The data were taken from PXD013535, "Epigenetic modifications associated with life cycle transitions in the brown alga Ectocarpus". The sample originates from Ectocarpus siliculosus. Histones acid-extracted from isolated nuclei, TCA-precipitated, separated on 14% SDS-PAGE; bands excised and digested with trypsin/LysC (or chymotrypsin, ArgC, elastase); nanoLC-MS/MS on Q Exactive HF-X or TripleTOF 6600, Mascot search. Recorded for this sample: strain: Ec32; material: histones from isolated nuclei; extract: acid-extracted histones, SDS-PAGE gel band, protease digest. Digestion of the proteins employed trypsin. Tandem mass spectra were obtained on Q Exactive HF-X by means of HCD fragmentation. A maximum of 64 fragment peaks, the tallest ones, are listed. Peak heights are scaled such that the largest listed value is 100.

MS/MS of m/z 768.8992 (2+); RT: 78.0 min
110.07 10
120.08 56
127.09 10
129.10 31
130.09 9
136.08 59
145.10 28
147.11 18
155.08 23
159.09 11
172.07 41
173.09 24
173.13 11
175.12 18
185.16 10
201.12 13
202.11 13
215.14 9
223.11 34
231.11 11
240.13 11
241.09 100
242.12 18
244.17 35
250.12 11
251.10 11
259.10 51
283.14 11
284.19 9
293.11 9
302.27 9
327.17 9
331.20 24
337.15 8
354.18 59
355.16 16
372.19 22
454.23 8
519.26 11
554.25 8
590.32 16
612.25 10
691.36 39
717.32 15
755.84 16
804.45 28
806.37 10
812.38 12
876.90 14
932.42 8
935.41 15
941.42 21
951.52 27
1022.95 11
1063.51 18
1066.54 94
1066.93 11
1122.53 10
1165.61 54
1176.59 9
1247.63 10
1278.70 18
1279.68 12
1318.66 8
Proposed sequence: NGSLVDFITSTASPK [firm, 99%]
Formula: C67H109N17O24 | Calculated monoisotopic mass: 1535.7831 Da | Explained intensity: 63% | Backbone bonds with an ion: 11 of 14 | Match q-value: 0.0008 | Protein's organism: Ectocarpus siliculosus | Measured neutral mass: 1535.784 Da | Stretches of unproven order: N1-G2, S10-A12
Assignments:
| m/z | ion |
|---|---|
| 120.08 | imm F |
| 129.10 | y1-H2O |
| 130.09 | y1-NH3 |
| 145.10 | TA-CO internal |
| 147.11 | y1 |
| 155.08 | TA-H2O internal |
| 172.07 | b2 |
| 173.09 | TA internal |
| 173.13 | SL-CO internal |
| 201.12 | SL internal |
| 215.14 | IT internal |
| 231.11 | a3 |
| 241.09 | b3-H2O |
| 244.17 | y2 |
| 259.10 | b3 |
| 331.20 | y3 |
| 354.18 | b4-H2O |
| 355.16 | b4-NH3 |
| 372.19 | b4 |
| 454.23 | b5-NH3 |
| 590.32 | y6 |
| 691.36 | y7 |
| 804.45 | y8 |
| 951.52 | y9 |
| 1066.54 | y10 |
| 1165.61 | y11 |
| 1278.70 | y12 |